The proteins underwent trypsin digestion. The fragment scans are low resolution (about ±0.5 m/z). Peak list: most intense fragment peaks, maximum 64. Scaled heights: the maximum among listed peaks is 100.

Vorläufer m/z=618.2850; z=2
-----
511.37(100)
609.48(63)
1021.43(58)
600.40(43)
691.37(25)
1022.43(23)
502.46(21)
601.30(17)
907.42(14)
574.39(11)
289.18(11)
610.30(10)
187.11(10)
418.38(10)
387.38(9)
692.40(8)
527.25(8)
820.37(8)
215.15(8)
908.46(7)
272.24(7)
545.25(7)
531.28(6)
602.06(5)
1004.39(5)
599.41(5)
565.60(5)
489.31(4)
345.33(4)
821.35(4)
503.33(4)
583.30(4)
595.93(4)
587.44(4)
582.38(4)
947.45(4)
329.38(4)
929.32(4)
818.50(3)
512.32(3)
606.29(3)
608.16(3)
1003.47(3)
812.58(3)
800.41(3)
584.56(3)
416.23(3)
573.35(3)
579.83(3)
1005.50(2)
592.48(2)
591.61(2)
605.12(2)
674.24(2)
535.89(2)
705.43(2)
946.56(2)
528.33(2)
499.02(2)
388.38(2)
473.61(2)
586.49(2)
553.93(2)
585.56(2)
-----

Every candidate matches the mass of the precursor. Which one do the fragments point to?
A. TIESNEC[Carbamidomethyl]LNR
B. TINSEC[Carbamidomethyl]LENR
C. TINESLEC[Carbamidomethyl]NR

Answer: B (TINSEC[Carbamidomethyl]LENR).

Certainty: 99%
Peak annotations: 511.37 = y8 2+, 609.48 = precursor-H2O 2+, 1021.43 = y8, 691.37 = y5, 1022.43 = y8 isotope, 502.46 = y8-H2O 2+, 907.42 = y7, 289.18 = y2, 187.11 = a2, 418.38 = y3, 692.40 = y5 isotope, 527.25 = b5-H2O, 820.37 = y6, 215.15 = b2, 908.46 = y7 isotope, 272.24 = y2-NH3, 545.25 = b5, 531.28 = y4, 1004.39 = y8-NH3, 821.35 = y6 isotope, 947.45 = b8, 929.32 = b8-H2O, 818.50 = b7, 1003.47 = y8-H2O, 800.41 = b7-H2O, 416.23 = b4, 1005.50 = y8-NH3 isotope, 705.43 = b6